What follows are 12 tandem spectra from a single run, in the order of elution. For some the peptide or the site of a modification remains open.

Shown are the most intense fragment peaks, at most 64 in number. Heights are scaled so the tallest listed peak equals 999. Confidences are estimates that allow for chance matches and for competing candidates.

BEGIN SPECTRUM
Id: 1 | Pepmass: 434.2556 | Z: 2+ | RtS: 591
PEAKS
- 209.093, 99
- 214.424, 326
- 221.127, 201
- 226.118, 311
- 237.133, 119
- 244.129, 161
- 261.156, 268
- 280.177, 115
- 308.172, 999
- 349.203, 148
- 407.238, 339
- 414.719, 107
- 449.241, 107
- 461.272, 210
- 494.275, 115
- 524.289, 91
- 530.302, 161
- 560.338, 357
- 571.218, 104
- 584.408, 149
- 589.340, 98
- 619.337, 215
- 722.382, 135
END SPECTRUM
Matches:
1. K(+42.01)HVSLNK, 0.95
Ions assigned: 237.133 is HV internal, 244.129 is y2-NH3, 261.156 is y2, 280.177 is a2, 308.172 is b2, 349.203 is y6++, 407.238 is b3, 461.272 is y4, 494.275 is b4, 560.338 is y5, 589.340 is b5-H2O

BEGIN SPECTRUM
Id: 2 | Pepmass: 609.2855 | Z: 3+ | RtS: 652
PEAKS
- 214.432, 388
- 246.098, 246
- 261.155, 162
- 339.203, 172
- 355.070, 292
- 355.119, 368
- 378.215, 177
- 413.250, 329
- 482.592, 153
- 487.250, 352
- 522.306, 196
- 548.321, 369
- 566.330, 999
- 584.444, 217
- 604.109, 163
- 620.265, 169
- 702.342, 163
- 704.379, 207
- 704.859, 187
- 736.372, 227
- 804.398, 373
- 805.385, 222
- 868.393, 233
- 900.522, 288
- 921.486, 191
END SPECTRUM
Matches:
1. GHC(+57.02)PPAPAK(+42.01)PM(+15.99)HPENK, 0.90
Ions assigned: 261.155 is y2, 339.203 is PAK(+42.01) internal, 355.119 is b3, 487.250 is y4, 620.265 is b6, 736.372 is y13++, 804.398 is y7-CH4SO, 868.393 is y7

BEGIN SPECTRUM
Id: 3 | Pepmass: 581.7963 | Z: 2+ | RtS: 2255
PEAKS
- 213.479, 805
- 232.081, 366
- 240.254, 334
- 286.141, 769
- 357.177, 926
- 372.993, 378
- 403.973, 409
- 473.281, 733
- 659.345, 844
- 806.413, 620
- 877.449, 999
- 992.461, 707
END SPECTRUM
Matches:
1. K(+42.01)DAFADAVQR, 0.98
Ions assigned: 286.141 is b2, 357.177 is b3, 473.281 is y4, 659.345 is y6, 806.413 is y7, 877.449 is y8

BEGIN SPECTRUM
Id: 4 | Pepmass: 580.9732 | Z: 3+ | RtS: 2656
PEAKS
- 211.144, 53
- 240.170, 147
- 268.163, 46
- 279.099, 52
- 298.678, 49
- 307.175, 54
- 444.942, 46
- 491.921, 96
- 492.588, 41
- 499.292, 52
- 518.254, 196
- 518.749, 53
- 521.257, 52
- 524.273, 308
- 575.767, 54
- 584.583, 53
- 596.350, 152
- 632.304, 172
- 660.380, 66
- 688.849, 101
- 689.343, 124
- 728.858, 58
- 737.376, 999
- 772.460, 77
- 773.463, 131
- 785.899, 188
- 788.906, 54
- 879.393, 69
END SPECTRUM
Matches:
1. K(+42.01)PPLLDRPGEGSYNR, 0.99
Ions assigned: 211.144 is PL internal, 240.170 is a2, 268.163 is b2, 491.921 is y13+++, 518.254 is y9++, 524.273 is y14+++, 575.767 is y10++, 632.304 is y11++, 688.849 is y12++, 728.858 is y13-NH3++, 737.376 is y13++, 785.899 is y14++, 879.393 is y8

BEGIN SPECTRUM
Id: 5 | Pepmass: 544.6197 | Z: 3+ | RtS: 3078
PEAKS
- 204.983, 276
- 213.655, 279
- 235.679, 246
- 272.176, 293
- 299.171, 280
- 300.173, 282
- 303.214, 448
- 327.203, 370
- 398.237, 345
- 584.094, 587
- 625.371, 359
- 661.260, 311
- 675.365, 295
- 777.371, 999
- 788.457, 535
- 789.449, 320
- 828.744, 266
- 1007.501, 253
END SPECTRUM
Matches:
1. K(+42.01)GVAINMVTEEDKR, 0.85
Ions assigned: 299.171 is AIN internal, 303.214 is y2, 327.203 is b3, 398.237 is b4, 625.371 is b6, 777.371 is y6, 1007.501 is y8

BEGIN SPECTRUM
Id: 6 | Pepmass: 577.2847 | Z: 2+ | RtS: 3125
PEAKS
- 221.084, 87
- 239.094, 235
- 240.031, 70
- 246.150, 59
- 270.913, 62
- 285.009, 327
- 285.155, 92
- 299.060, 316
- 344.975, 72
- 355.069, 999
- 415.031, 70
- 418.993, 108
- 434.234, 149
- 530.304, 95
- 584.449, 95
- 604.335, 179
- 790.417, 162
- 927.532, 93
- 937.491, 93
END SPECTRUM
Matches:
1. DTFWK(+42.01)GTTR, 0.99
Ions assigned: 434.234 is y4, 604.335 is y5, 790.417 is y6, 937.491 is y7

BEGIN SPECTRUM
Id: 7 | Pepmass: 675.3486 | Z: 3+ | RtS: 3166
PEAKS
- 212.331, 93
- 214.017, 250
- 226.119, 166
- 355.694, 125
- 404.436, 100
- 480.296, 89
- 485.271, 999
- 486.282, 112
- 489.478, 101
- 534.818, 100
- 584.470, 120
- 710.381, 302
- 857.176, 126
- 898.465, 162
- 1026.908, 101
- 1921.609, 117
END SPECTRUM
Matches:
1. LDTGPQSLSGK(+42.01)STPQPPSGK, 0.55
Ions assigned: 226.119 is PQ internal, 355.694 is y7++, 485.271 is y5, 710.381 is y7, 898.465 is y9

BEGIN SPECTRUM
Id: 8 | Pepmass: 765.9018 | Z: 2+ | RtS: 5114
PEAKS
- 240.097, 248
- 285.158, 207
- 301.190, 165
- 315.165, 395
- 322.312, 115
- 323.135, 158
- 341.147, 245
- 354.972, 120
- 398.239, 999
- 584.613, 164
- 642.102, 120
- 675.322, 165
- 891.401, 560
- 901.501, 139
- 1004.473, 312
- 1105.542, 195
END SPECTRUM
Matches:
1. SGK(+42.01)WEGLVYAPPGK, 0.90
Ions assigned: 301.190 is y3, 315.165 is b3, 398.239 is y4, 901.501 is y9

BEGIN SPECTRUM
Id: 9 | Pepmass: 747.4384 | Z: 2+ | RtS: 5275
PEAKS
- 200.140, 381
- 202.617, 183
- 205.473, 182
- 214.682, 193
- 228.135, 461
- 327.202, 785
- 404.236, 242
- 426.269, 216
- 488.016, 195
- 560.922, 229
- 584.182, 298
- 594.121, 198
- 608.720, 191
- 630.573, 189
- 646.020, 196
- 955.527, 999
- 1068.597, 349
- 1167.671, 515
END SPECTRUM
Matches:
1. NLVVIPK(+42.01)SVTPER, 0.90
Ions assigned: 200.140 is a2, 228.135 is b2, 327.202 is b3, 426.269 is b4, 955.527 is y8, 1068.597 is y9, 1167.671 is y10

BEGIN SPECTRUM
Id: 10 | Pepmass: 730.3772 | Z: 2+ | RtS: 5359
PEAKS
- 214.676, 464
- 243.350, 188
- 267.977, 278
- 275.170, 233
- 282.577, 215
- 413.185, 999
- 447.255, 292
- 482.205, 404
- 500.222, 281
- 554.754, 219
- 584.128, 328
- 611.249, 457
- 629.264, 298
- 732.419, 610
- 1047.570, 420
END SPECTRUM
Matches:
1. (-17.03)-QMK(+42.01)SEVATLTAAGK, 0.90
Ions assigned: 275.170 is y3, 413.185 is b3, 447.255 is y5, 482.205 is b4-H2O, 500.222 is b4, 611.249 is b5-H2O, 629.264 is b5, 732.419 is y8, 1047.570 is y11

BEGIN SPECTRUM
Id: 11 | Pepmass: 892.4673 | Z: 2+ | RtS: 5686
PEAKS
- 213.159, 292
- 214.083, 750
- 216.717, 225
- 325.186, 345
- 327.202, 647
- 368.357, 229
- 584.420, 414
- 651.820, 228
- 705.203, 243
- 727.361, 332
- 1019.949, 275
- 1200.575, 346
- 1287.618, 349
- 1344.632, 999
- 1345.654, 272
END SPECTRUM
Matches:
1. IVNLGSSK(+42.01)TDLFYER, 0.90
Ions assigned: 213.159 is b2, 327.202 is b3, 1200.575 is y9, 1287.618 is y10, 1344.632 is y11

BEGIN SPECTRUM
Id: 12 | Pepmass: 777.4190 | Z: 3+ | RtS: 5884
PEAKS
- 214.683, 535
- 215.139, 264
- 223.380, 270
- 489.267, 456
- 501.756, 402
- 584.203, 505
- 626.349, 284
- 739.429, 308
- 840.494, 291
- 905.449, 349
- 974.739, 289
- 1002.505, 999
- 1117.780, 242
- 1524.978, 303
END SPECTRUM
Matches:
1. TLTGK(+42.01)TITLEVEPSDTIENVK, 0.60
Ions assigned: 215.139 is b2, 489.267 is y4, 501.756 is y9++, 626.349 is b6-H2O, 739.429 is b7-H2O, 840.494 is b8-H2O, 905.449 is y8, 1002.505 is y9

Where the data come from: The sample analysed here came from Homo sapiens. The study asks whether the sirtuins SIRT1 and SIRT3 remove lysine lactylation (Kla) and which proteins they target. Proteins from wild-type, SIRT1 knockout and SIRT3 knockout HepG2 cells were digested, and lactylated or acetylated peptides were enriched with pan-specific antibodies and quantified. Experimental condition: strain: HepG2; material: cells; health: hepatoblastoma; genotype: wild type; extract: lysine acetylation peptide enrichment (pan anti-Kac). Peptides were produced with trypsin as the protease. Fragmentation by HCD; spectra measured on Q Exactive HF.